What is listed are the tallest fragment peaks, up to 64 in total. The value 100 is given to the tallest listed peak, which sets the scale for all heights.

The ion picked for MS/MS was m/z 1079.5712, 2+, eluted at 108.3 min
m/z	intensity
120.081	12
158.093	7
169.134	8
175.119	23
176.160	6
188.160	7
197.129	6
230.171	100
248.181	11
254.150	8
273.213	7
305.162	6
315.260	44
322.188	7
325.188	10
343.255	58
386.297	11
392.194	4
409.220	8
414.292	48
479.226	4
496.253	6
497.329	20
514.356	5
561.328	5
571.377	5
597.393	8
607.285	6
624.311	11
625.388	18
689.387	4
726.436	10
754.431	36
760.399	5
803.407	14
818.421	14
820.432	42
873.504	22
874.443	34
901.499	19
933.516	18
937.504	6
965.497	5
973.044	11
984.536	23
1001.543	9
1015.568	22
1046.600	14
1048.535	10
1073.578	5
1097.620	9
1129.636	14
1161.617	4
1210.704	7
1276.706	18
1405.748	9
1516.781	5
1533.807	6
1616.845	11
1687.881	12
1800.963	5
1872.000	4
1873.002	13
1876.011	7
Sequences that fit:
1. [+229.1629]-LAM[+15.9949]QEFM[+15.9949]ILPVGASSFR - almost certain
Elemental formula: C94[13C]4H157N22[15N]O27S2 | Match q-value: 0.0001 | Precursor neutral mass: 2157.128 Da | Order taken from the database: P10-V11, G12-A13
Explained peaks:
m/z 230.171: cleaved tag
m/z 343.255: b_1
m/z 414.292: b_2
m/z 315.260: a_1
m/z 820.432: y_8
m/z 754.431: b_5-CH4SO
m/z 175.119: y_1
m/z 497.329: b_3-CH4SO
m/z 901.499: b_6-CH4SO
m/z 1276.706: y_12-CH4SO
m/z 625.388: b_4-CH4SO
m/z 933.516: y_9
m/z 803.407: y_8-NH3
m/z 1046.600: y_10
m/z 1129.636: y_11-CH4SO
m/z 818.421: b_5
m/z 120.081: F immonium
m/z 386.297: a_2
m/z 624.311: y_6
m/z 1048.535: b_7-CH4SO
m/z 325.188: internal PVGA
m/z 1405.748: y_13-CH4SO
m/z 254.150: internal PVG
m/z 409.220: y_3
m/z 169.134: internal PV-CO
m/z 158.093: y_1-NH3
m/z 322.188: y_2
m/z 937.504: a_6
m/z 197.129: internal PV
m/z 607.285: y_6-NH3
m/z 1533.807: y_14-CH4SO
m/z 305.162: y_2-NH3
m/z 496.253: y_4
m/z 965.497: b_6
m/z 561.328: b_3
m/z 392.194: y_3-NH3
m/z 1161.617: b_8-CH4SO
m/z 689.387: b_4
m/z 479.226: y_4-NH3

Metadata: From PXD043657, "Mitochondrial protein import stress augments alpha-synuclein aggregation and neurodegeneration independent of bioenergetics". Source organism: Mus musculus. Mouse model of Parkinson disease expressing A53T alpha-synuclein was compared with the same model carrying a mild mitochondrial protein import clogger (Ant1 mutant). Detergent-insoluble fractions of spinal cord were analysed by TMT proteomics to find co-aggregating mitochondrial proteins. Sample details: material: spinal cord, Triton X-100 insoluble fraction; extract: 0.5% Triton X-100 insoluble fraction. Enzyme: trypsin. Spectra were acquired on Orbitrap Fusion Lumos.